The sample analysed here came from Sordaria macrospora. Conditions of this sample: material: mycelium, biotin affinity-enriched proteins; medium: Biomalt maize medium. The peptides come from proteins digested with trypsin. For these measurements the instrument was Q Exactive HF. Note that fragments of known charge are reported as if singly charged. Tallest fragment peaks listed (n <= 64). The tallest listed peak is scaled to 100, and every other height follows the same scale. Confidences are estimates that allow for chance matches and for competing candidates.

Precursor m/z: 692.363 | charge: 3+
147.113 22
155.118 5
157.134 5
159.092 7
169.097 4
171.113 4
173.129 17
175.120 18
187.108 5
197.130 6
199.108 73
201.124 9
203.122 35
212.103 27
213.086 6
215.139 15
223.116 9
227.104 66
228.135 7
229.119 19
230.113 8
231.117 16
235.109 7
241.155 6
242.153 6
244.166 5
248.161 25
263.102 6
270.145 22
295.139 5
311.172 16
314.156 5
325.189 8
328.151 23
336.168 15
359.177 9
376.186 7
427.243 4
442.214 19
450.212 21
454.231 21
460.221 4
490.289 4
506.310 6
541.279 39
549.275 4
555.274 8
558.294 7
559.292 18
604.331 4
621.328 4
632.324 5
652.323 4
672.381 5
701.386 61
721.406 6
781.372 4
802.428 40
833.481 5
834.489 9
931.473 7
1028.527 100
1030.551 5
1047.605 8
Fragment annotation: 147.113 y1, 248.161 y2, 490.289 y4, 604.331 y5, 701.386 y6, 802.428 y7, 931.473 y8, 1028.527 y9, 231.117 b2, 359.177 b3, 460.221 b4, 559.292 b5, 672.381 b6, 442.214 b4-H2O, 541.279 b5-H2O, 203.122 a2, 171.113 internal TP-CO, 173.129 internal TV-CO, 199.108 internal TP, 201.124 internal TV, 212.103 internal PN, 227.104 internal PE, 228.135 internal VQ, 229.119 internal ID, 230.113 internal QT, 235.109 internal DF-CO, 263.102 internal DF, 325.189 internal PNL, 328.151 internal PET, 376.186 internal IDF, 454.231 internal PNLE
Suggested sequence: MVQTVIDFLPETPNLETK
Estimated confidence: firm
Close rivals: n/a
Chemical formula: C93H151N21O30S; Intensity explained: 73%; Backbone bonds with an ion: 13 of 17; Taxon: Sordaria macrospora; Neutral mass: 2074.067 Da; Order taken from the database: M1-V2, D7-L9, L15-E16